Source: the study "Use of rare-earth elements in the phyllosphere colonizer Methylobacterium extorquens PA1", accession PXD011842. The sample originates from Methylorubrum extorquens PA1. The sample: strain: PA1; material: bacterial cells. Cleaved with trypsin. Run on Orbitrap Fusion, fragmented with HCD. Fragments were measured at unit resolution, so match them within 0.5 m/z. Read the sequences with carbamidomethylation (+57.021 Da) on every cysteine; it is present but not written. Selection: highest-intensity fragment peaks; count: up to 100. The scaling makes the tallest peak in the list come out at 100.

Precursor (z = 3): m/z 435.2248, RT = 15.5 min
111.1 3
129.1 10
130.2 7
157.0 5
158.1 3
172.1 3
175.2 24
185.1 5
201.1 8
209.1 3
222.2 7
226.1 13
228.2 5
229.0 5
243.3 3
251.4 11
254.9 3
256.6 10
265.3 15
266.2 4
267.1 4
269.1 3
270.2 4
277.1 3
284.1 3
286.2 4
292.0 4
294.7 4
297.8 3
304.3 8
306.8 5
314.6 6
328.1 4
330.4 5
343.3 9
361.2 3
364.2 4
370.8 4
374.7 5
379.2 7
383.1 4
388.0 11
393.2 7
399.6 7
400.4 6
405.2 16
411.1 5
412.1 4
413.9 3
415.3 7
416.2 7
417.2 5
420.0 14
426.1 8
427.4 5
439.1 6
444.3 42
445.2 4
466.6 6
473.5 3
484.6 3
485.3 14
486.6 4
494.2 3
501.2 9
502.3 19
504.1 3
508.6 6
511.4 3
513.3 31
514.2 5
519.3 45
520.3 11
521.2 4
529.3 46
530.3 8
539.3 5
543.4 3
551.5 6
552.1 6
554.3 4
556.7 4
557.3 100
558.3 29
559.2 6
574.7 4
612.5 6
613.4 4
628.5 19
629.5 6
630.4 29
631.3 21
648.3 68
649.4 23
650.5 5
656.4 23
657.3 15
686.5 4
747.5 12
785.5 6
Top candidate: ARDTLVENTER 99%
Intensity explained: 44%
Backbone bonds with an ion: 9 of 10
Measured neutral mass: 1302.653 Da
Residues whose order the peaks leave open: A1-R2
Explained peaks:
- 557.3: b5
- 648.3: y5
- 519.3: y4
- 444.3: b4
- 558.3: b5 isotope
- 175.2: y1
- 656.4: b6
- 649.4: y5 isotope
- 502.3: y4-NH3
- 405.2: y3
- 747.5: y6
- 520.3: y4 isotope
- 343.3: b3
- 501.2: b9 2+ or y4-H2O
- 304.3: y2
- 785.5: b7
- 228.2: b2
- 445.2: b4 isotope